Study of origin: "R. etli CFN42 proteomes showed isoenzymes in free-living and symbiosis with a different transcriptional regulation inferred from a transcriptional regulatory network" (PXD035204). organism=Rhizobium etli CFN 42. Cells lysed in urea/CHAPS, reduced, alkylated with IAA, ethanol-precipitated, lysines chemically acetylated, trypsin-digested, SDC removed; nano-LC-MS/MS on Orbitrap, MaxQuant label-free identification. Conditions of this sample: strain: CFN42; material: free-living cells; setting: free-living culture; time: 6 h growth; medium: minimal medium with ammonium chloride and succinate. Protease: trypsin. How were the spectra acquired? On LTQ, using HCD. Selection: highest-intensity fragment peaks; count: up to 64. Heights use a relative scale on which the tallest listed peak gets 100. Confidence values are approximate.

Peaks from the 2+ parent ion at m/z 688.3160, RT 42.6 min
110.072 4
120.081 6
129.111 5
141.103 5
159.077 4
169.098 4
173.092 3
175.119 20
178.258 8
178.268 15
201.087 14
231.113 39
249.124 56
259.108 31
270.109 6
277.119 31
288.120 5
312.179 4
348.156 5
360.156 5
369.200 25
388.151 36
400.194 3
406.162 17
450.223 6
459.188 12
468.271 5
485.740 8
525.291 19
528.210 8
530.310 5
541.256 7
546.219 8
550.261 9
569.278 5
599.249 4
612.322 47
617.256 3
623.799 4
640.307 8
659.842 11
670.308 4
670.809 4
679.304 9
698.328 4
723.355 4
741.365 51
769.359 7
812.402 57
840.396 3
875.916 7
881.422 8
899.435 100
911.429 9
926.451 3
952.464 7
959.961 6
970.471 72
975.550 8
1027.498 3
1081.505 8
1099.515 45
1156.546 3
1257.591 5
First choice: EFEASAESGVGHR, 99%
PTMs: none
Calculated monoisotopic mass: 1374.6164 Da
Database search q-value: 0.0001
Protein match: Probable transcriptional regulator protein, GntR family (RHE_PD00082, Q8KL11)
Protein positions: 179-191
Taxon: Rhizobium etli
Labelled peaks: imm. H at 110.072, imm. F at 120.081, internal-AS at 159.077, internal-EA-28 at 173.092, y1 at 175.119, internal-EA at 201.087, a2 at 249.124, b2-18 at 259.108, internal-EAS-18 at 270.109, b2 at 277.119, internal-EAS at 288.120, y2 at 312.179, internal-FEA at 348.156, y3 at 369.200, b3-18 at 388.151, b3 at 406.162, y9(2+) at 450.223, b4-18 at 459.188, y4 at 468.271, y10(2+) at 485.740, y5 at 525.291, y11-18(2+) at 541.256, b5-18 at 546.219, y11(2+) at 550.261, y6 at 612.322, b6-18 at 617.256, y12(2+) at 623.799, y7-18 at 723.355, y7 at 741.365, y8 at 812.402, y9-18 at 881.422, y9 at 899.435, y10-18 at 952.464, y10 at 970.471, y11-18 at 1081.505, y11 at 1099.515